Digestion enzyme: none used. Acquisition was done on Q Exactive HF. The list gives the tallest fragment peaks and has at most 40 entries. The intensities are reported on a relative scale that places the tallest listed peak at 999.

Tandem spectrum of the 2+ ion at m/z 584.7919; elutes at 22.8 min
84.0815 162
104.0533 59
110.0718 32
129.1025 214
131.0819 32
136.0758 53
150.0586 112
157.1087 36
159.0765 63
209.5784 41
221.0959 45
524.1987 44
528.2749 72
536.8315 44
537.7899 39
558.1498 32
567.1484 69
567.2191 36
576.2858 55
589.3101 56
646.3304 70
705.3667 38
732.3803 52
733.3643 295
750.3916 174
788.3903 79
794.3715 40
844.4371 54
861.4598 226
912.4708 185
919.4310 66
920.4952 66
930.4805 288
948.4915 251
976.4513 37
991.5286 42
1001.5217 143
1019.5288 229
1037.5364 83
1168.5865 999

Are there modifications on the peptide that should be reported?
No, there is none to report.

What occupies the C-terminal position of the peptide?
Methionine, symbol M.

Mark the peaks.
84.0815 is K-NH3 immonium, 104.0533 is M immonium, 131.0819 is int SA-CO, 136.0758 is Y immonium, 150.0586 is y1, 159.0765 is int SA, 221.0959 is y2, 576.2858 is precursor-NH3²⁺, 589.3101 is b5, 646.3304 is b6, 705.3667 is a7, 733.3643 is b7, 844.4371 is b8-NH3, 861.4598 is b8, 920.4952 is a9, 930.4805 is b9-H2O, 948.4915 is b9, 991.5286 is a10, 1001.5217 is b10-H2O, 1019.5288 is b10, 1168.5865 is precursor

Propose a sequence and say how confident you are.
RPTYAGSKSAM (99%)

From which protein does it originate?
Cyclin-dependent kinase 2-associated protein 1 (CDK2AP1, O14519), residues 78 to 88; it is shared, with other genes numbering 1.